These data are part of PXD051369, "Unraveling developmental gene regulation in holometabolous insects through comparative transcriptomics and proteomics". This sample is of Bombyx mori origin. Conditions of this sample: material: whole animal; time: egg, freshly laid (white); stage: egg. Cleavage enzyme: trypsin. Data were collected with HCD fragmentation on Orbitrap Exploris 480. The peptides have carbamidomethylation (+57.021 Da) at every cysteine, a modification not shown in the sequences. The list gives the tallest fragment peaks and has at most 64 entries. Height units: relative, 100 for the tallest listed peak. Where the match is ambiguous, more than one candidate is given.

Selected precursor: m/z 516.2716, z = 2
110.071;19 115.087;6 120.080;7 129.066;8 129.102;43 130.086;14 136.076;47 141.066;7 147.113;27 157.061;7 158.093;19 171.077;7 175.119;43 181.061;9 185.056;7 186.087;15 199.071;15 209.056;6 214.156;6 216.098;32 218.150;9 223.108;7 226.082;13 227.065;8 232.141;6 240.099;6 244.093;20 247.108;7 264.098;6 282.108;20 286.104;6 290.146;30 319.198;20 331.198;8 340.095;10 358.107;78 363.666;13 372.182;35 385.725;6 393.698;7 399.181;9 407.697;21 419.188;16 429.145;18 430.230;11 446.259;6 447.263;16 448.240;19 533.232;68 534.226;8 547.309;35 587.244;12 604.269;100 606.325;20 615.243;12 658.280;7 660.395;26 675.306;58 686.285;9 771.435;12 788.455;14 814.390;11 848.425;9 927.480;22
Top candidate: NEQIVETAK (prob. 99%)
Chemical formula: C43H74N12O17; Bond coverage: 7 of 8; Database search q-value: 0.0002; Observed mass: 1030.529 Da
Peak annotations: [(129.102, "y1-H2O"), (547.309, "y5"), (216.098, "a2"), (147.113, "y1"), (660.395, "y6"), (319.198, "y3"), (244.093, "b2"), (448.240, "y4"), (130.086, "y1-NH3"), (788.455, "y7"), (226.082, "b2-H2O"), (430.230, "y4-H2O"), (814.390, "b7"), (218.150, "y2"), (227.065, "b2-NH3"), (385.725, "y7-H2O 2+")]